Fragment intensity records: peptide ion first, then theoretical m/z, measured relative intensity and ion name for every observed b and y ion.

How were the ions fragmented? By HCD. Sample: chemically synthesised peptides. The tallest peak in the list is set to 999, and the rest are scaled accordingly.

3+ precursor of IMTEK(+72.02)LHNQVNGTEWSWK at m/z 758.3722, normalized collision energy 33
147.113/440 (y1)
245.132/488 (b2)
333.192/425 (y2)
346.180/59 (b3)
394.715/43 (b6^2+)
420.224/465 (y3)
606.303/384 (y4)
735.346/213 (y5)
743.347/207 (y12^2+)
799.889/116 (y13^2+)
836.394/66 (y6)
893.415/344 (y7)
899.947/170 (y14^2+)
964.469/142 (y15^2+)
1007.458/696 (y8)
1014.992/999 (y16^2+)
1039.524/216 (b8)
1080.513/368 (y17^2+)
1106.526/280 (y9)
1348.628/395 (y11)
1485.687/199 (y12)

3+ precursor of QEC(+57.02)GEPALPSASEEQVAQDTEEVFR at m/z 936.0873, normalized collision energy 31
175.119/795 (y1)
258.108/354 (b2)
322.187/287 (y2)
418.139/120 (b3)
421.256/247 (y3)
448.211/46 (y7^2+)
475.161/44 (b4)
512.241/43 (y8^2+)
550.298/240 (y4)
604.203/372 (b5)
679.341/103 (y5)
772.293/229 (b7)
780.389/390 (y6)
885.377/741 (b8)
895.416/340 (y7)
961.442/128 (y17^2+)
1023.474/530 (y8)
1053.503/34 (y19^2+)
1094.511/999 (y9)
1140.499/88 (b11)
1193.580/334 (y10)
1227.531/70 (b12)
1321.638/181 (y11)
1450.681/153 (y12)
1485.616/49 (b14)
1613.675/23 (b15)
1824.825/20 (y16)
1921.877/8 (y17)

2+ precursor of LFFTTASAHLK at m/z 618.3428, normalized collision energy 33
147.113/249 (y1)
260.197/98 (y2)
261.160/652 (b2)
397.256/166 (y3)
408.228/81 (b3)
414.732/27 (y8^2+)
468.293/83 (y4)
488.267/36 (y9^2+)
555.325/206 (y5)
561.801/64 (y10^2+)
626.362/300 (y6)
727.410/608 (y7)
828.457/712 (y8)
975.526/999 (y9)
1122.594/138 (y10)

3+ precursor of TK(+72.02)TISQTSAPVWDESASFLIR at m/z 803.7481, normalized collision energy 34
175.119/497 (y1)
288.203/160 (y2)
302.171/344 (b2)
366.200/43 (b6^2+)
401.287/133 (y3)
403.219/238 (b3)
516.303/123 (b4)
548.355/132 (y4)
603.335/89 (b5)
635.388/324 (y5)
706.425/261 (y6)
710.367/107 (y12^2+)
731.393/54 (b6)
793.457/567 (y7)
832.441/60 (b7)
922.499/536 (y8)
990.510/37 (b9)
1037.526/864 (y9)
1223.605/999 (y10)
1322.674/241 (y11)
1419.727/668 (y12)
1577.796/52 (y14)